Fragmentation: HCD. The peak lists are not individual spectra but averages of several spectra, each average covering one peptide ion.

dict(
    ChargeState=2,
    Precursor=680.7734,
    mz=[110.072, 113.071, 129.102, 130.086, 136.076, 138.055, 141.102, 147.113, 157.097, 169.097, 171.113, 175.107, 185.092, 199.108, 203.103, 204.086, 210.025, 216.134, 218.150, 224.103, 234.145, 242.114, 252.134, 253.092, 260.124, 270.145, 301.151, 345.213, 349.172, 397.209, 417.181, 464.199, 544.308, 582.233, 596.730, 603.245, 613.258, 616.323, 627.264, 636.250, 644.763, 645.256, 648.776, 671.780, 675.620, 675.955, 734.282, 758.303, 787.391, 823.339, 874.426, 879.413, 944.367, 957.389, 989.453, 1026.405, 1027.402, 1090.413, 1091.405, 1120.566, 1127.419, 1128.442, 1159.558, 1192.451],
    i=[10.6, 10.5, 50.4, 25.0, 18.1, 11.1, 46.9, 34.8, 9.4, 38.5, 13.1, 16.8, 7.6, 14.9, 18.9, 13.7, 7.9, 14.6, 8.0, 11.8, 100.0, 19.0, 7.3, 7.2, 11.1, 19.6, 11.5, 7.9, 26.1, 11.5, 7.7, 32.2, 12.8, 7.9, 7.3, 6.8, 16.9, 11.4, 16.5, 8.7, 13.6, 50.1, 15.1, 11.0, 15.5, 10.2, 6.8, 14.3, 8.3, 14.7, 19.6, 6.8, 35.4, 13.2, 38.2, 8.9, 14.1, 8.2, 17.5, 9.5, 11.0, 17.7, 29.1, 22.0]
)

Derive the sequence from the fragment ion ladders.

The precursor at m/z 680.7734 with charge 2+ has a neutral mass of 1359.532 Da.

y series | from C-terminus | start H2O + H+ (19.018):
y1 147.113: +128.095 = K
y2 234.145: +87.032 = S
y3 349.172: +115.027 = D
y4 464.199: +115.027 = a gap consistent with D
y5 627.264: +163.065 = Y
y6 758.303: +131.039 = M
y ion 944.367: +186.064 = perhaps W, or A + D, or E + G (order unknown)
y ion 1091.405: +147.038 = M(+15.99)
y ion 1192.451: +101.046 = T
Last y ion to whole peptide (MH+): 168.09 = perhaps A + P (order unknown)

b fragments, read from the N-terminus, starting with one proton (1.007):
b2 169.097: +168.090 = perhaps A + P (order unknown)
b3 270.145: +101.048 = T
b4 417.181: +147.036 = M(+15.99)
b ion 603.245: +186.064 = perhaps W, or A + D, or E + G (order unknown)
b ion 734.282: +131.037 = M

These singly charged ions give only part of the sequence: (168.090 Da)TM[+15.9949](186.064 Da)MY(115.027 Da)DSK.

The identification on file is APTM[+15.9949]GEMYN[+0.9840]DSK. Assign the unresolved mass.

168.090 = AP (calculated 168.090)
186.064 = GE (calculated 186.064)
115.027 = N[+0.9840] (calculated 115.027)
The whole peptide comes to 1359.532 Da, against 1359.532 measured.

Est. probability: 0.99
Labelled peaks: 147.113 (y1), 234.145 (y2), 349.172 (y3), 464.199 (y4), 627.264 (y5), 758.303 (y6), 944.367 (y8), 1091.405 (y9), 1192.451 (y10), 596.730 (y10²⁺), 645.256 (y11²⁺), 169.097 (b2), 270.145 (b3), 417.181 (b4), 603.245 (b6), 734.282 (b7), 129.102 (y1-H2O), 130.086 (y1-NH3), 216.134 (y2-H2O), 1027.402 (y9-CH4SO), 1128.442 (y10-CH4SO), 613.258 (y11-CH4SO²⁺), 636.250 (y11-H2O²⁺), 252.134 (b3-H2O), 141.102 (a2), 648.776 (parent-CH4SO²⁺), 171.113 (PT-CO internal), 199.108 (PT internal), 136.076 (imm. Y)